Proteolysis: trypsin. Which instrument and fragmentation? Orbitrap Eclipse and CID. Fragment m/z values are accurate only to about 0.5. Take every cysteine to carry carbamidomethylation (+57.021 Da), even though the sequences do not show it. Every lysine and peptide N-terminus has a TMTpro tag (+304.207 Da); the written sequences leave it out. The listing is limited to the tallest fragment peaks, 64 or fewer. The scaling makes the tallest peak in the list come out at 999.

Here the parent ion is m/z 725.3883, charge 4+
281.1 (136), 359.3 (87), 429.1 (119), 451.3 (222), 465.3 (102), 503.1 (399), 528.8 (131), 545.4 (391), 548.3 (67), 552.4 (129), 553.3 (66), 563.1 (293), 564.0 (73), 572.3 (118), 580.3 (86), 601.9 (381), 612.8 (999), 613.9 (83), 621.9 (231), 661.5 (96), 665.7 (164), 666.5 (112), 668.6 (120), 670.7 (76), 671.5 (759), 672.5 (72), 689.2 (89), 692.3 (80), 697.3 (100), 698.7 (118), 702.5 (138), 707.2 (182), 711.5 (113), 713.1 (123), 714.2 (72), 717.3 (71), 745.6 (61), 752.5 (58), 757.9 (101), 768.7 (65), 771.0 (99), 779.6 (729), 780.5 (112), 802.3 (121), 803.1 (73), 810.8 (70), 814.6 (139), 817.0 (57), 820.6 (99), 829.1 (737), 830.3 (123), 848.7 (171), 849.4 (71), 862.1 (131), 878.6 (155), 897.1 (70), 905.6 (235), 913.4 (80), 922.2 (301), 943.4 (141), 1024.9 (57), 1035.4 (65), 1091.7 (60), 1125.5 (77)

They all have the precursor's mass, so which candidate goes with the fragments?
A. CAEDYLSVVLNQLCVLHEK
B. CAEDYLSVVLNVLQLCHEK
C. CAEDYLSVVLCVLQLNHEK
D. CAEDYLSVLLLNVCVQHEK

Selected: A, CAEDYLSVVLNQLCVLHEK.

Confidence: almost certain
Assignments:
  671.5 b9²⁺
  829.1 y11²⁺
  779.6 y10²⁺
  545.4 y6²⁺
  601.9 y7²⁺
  922.2 y13²⁺
  905.6 b13²⁺
  451.3 y1
  707.2 y15³⁺
  878.6 y12²⁺
  943.4 b5
  465.3 b1
  359.3 y3²⁺
  580.3 y2
  1125.5 b7-H2O
  717.3 y3
  745.6 y16³⁺
  1091.7 b16²⁺